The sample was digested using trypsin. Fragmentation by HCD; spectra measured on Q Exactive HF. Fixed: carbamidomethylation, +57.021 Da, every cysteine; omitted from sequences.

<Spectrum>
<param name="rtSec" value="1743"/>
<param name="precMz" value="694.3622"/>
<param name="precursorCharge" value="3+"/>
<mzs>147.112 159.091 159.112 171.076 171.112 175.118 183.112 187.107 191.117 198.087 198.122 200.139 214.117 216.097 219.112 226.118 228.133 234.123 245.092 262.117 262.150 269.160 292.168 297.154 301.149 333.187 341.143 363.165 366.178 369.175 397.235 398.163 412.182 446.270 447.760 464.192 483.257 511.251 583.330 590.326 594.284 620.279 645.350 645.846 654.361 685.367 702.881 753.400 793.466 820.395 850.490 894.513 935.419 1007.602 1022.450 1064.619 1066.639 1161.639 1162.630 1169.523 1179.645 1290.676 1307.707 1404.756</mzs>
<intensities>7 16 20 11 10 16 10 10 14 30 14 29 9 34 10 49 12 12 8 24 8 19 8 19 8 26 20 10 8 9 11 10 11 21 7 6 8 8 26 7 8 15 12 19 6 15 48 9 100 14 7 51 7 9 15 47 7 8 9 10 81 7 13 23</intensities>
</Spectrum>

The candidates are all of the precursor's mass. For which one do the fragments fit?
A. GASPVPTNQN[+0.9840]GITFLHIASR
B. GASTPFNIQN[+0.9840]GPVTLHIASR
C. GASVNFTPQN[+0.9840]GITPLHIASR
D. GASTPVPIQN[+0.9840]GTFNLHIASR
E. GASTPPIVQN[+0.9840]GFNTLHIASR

Choose C, GASVNFTPQN[+0.9840]GITPLHIASR. Number of matched b and y ions: 7 for A, 7 for B, 20 for C, 7 for D and 8 for E.

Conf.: high
Ion assignments:
| m/z | ion |
|---|---|
| 793.466 | y7+ |
| 1179.645 | y11+ |
| 894.513 | y8+ |
| 226.118 | internal PQ |
| 702.881 | y13++ |
| 1064.619 | y10+ |
| 216.097 | b3+ |
| 198.087 | b3-H2O+ |
| 333.187 | y3+ |
| 583.330 | y5+ |
| 262.117 | internal NF |
| 1404.756 | y13+ |
| 446.270 | y4+ |
| 341.143 | internal PQN[+0.9840] |
| 159.112 | internal SV-CO |
| 645.846 | y12-NH3++ |
| 297.154 | b4-H2O+ |
| 175.118 | y1+ |
| 198.122 | internal PQ-CO |
| 1307.707 | y12+ |
| 234.123 | internal NF-CO |
| 645.350 | y12-H2O++ |
| 412.182 | b5-NH3+ |
| 397.235 | y7++ |
| 363.165 | internal NFT |
| 187.107 | internal SV |
| 398.163 | internal PQN[+0.9840]G |
| 171.112 | internal GI |
| 214.117 | internal VN |
| 1007.602 | y9+ |
| 753.400 | y14++ |
| 1161.639 | y11-H2O+ |
| 292.168 | y5++ |
| 511.251 | internal PQN[+0.9840]GI |
| 301.149 | internal SVN |
| 262.150 | y2+ |
| 447.760 | y8++ |
| 1290.676 | y12-NH3+ |
| 590.326 | y11++ |
| 654.361 | y12++ |